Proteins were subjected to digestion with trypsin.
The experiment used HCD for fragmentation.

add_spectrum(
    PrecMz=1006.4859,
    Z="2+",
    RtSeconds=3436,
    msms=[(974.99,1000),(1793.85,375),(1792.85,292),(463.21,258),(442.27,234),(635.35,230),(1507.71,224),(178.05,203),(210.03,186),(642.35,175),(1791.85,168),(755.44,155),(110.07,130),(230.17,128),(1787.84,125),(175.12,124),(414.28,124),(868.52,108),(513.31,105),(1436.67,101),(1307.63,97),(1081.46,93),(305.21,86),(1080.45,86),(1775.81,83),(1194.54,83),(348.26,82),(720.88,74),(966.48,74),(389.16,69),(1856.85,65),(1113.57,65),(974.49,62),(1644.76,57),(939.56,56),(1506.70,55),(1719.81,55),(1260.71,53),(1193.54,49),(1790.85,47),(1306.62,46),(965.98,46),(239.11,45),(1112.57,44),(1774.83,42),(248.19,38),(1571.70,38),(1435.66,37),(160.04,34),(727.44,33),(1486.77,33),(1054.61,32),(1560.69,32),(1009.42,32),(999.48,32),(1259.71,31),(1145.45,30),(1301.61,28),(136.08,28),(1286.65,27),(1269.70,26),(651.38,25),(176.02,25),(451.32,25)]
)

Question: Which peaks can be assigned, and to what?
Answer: 175.12: y1 +R | 463.21: y3 +QC(+57.02) | 442.27: b1 +(+304.21)-H | 513.31: b2 +A | 642.35: b3 +E | 755.44: b4 +L | 868.52: b5 +I | 939.56: b6 +A | 1009.42: y8-CH4SO | 1080.45: y9-CH4SO | 1193.54: y10-CH4SO | 1306.62: y11-CH4SO | 1435.66: y12-CH4SO | 1506.70: y13-CH4SO | 1269.70: b9-H2O | 635.35: b9-H2O++ | 414.28: a1 | 727.44: a4 | 974.49: prec-CH4SO++ | 110.07: H immonium | 305.21: intact tag | 1081.46: y9-CH4SO 13C

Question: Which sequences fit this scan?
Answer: (+304.21)-HAELIANSFM(+15.99)DQC(+57.02)R (near certain, 99%)

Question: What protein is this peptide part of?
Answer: Ataxin-10 (Atxn10, P28658, Mus musculus), residues 271 to 284.

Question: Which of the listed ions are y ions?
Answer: y1 and y3.